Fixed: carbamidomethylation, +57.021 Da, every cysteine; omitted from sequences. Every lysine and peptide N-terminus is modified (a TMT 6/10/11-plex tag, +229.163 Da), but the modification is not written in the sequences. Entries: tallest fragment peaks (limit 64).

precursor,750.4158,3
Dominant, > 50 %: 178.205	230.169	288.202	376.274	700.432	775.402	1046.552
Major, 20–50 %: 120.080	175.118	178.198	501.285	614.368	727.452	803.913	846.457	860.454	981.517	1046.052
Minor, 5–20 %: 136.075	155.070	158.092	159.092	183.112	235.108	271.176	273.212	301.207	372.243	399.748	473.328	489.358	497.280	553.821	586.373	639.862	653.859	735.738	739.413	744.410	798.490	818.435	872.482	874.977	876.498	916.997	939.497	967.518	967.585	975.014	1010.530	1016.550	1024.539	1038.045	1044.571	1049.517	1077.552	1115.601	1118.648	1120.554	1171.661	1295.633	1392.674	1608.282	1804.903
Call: unknown

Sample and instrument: The sample was prepared from Mus musculus. Conditions of this sample: run type: fraction series; material: liver; genotype: Hlcs floxed; time: 24 h fasted; tmt mix: eGFP-injected control and iCre-injected Hlcs liver knockout; fraction: 10. Protein cleavage by trypsin. MS2 spectra: HCD, acquired on Orbitrap Fusion Lumos.